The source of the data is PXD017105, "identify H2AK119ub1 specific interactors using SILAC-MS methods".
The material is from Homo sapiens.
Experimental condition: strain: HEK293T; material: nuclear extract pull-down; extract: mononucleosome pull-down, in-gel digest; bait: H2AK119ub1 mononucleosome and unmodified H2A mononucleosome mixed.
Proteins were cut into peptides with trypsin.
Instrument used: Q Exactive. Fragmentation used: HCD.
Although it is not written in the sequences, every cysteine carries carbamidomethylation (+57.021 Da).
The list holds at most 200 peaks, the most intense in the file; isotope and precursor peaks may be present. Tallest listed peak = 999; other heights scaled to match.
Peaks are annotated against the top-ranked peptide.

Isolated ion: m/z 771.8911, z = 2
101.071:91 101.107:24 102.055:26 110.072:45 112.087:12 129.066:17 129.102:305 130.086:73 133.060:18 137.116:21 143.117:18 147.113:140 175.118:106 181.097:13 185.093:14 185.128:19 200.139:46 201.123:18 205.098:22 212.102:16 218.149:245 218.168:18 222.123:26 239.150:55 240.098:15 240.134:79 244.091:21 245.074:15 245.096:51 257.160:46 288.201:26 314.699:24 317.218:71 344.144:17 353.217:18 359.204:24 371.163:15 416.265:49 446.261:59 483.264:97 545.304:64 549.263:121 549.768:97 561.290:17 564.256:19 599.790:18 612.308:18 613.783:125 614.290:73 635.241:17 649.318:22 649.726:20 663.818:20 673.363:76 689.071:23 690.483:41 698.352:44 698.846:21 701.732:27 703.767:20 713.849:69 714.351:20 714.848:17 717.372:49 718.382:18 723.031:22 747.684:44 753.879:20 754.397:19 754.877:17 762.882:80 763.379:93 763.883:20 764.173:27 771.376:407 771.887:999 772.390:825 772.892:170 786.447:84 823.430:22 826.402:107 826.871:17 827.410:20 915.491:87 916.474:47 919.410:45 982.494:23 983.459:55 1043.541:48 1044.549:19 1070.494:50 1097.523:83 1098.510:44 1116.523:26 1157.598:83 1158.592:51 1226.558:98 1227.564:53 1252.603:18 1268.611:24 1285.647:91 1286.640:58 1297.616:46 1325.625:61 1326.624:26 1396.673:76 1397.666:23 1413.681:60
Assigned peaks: 101.107 -> imm. K, 102.055 -> imm. E, 112.087 -> imm. R-NH3, 129.102 -> y(1)-H2O, 130.086 -> y(1)-NH3, 147.113 -> y(1), 200.139 -> y(2)-H2O, 201.123 -> y(2)-NH3, 218.149 -> y(2), 317.218 -> y(3), 344.144 -> internal DEV, 446.261 -> y(4), 483.264 -> b(4), 549.263 -> b(10)++, 549.768 -> b(10)++ isotope, 561.290 -> y(5), 612.308 -> b(5), 613.783 -> b(11)++, 614.290 -> b(11)++ isotope, 717.372 -> y(7), 762.882 -> p-H2O++, 763.379 -> p-NH3++, 763.883 -> p-NH3++ isotope, 771.887 -> p++, 772.390 -> p++ isotope, 772.892 -> p++ 2nd isotope, 826.402 -> b(7), 827.410 -> b(7) isotope, 982.494 -> b(9), 1097.523 -> b(10), 1226.558 -> b(11), 1227.564 -> b(11) isotope, 1325.625 -> b(12), 1326.624 -> b(12) isotope, 1396.673 -> b(13), 1397.666 -> b(13) isotope
Best hit: (+26)-RKGDEVDGVDEVAK, probability 75% / something else, probability 25%
Precursor neutral mass: 1541.768 Da